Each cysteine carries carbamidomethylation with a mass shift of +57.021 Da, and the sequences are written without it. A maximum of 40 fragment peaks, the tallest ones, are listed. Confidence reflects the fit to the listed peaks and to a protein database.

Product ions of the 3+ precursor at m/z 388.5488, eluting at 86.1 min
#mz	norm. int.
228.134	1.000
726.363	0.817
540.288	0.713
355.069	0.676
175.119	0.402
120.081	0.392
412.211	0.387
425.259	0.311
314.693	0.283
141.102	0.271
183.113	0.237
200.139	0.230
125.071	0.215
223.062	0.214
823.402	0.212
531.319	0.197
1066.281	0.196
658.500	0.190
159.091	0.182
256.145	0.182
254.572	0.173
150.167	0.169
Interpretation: LNIPWN(+0.98)HIR
Probability: 99%
Could also be: n/a
Modifications: deamidation on N6 | Theoretical neutral mass: 1162.6247 Da | Error: -0.1 ppm | Matched intensity: 53% | Backbone bonds with an ion: 6 of 8 | Taxon: Homo sapiens | Precursor neutral mass: 1162.625 Da
Assignments: 175.12: y1 +R | 425.26: y3 +HI | 540.29: y4 +N(+0.98) | 726.36: y5 +W | 412.21: y6++ +P | 228.13: b2 +LN | 200.14: a2 | 159.09: imm. W

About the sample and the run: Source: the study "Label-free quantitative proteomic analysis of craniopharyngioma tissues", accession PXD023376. Sample: Homo sapiens. Sample conditions: material: tumor tissue; clinical group: adamantinomatous craniopharyngioma. Protease: trypsin. Mass spectrometer Q Exactive Plus, fragmentation HCD.